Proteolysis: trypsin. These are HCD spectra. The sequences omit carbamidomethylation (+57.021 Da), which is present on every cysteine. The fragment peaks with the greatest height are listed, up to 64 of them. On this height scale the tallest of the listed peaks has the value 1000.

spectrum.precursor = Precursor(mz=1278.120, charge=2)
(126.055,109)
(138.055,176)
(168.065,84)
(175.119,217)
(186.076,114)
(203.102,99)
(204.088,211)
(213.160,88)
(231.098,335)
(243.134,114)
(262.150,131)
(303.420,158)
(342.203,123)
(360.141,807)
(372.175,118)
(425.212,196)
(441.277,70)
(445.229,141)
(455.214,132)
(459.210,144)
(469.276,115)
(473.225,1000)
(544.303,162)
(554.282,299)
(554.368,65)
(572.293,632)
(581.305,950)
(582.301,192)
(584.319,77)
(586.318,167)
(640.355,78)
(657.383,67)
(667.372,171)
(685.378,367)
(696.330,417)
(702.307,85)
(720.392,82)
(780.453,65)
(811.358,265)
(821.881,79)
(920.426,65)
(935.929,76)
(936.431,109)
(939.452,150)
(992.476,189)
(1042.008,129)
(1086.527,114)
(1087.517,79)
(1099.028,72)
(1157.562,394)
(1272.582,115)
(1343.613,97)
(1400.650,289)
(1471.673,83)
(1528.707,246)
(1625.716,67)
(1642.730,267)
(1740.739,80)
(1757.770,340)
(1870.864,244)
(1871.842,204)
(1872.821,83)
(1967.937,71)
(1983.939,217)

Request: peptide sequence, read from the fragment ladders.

Precursor record: m/z 1278.120 | charge 2+ | neutral mass 2554.225 Da.

y series (read from the C-terminus; start 19.018, water plus a proton):
y1 175.119: +156.101 = R
y2 262.150: +87.031 = S
y3 425.212: +163.062 = Y
y 581.305: +156.093 = a mass that would fit R, or G + V
y 696.330: +115.025 = D
y 811.358: +115.028 = D
y 939.452: +128.094 = K
y 1086.527: +147.075 = F
y 1157.562: +71.035 = A
y 1272.582: +115.020 = D
y 1343.613: +71.031 = A
y 1400.650: +57.037 = G
y 1471.673: +71.023 = A
y 1528.707: +57.034 = G
y 1642.730: +114.023 = N
y 1757.770: +115.040 = D
y 1870.864: +113.094 = L/I
y 1983.939: +113.075 = L/I
The last y ion falls 571.29 short of MH+, which corresponds to a gap of unknown composition

For the b series, read from the N-terminus and start from a proton (1.007):
b2 231.098: +230.091 = a mass that would fit E + T, or M + V
b3 360.141: +129.043 = E
b4 473.225: +113.084 = L/I
b5 572.293: +99.068 = V
b6 685.378: +113.085 = L/I

Together the steps give <230.091>ELVLLDNGAGADAFKDD<156.093>YSR, with each open stretch written as its mass. Leu and Ile weigh the same, so both are written L.

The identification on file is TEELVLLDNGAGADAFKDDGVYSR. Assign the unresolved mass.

230.091: TE, 230.090 by calculation
156.093: GV, 156.090 by calculation
Peptide mass: 2554.219 Da (calculated).

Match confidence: 0.99
Explained peaks:
  175.119 y1
  203.102 a2
  213.160 internal LV
  231.098 b2
  243.134 internal EL
  262.150 y2
  342.203 internal ELV
  360.141 b3
  372.175 internal EEL
  425.212 y3
  445.229 a4
  455.214 b4-H2O
  473.225 b4
  554.282 b5-H2O
  572.293 b5
  581.305 y5
  657.383 a6
  667.372 b6-H2O
  685.378 b6
  696.330 y6
  780.453 b7-H2O
  811.358 y7
  821.881 y16^2+
  935.929 y18^2+
  936.431 y18^2+ M+1
  939.452 y8
  992.476 y19^2+
  1042.008 y20^2+
  1086.527 y9
  1157.562 y10
  1272.582 y11
  1343.613 y12
  1400.650 y13
  1471.673 y14
  1528.707 y15
  1625.716 y16-NH3
  1642.730 y16
  1740.739 y17-NH3
  1757.770 y17
  1870.864 y18
  1983.939 y19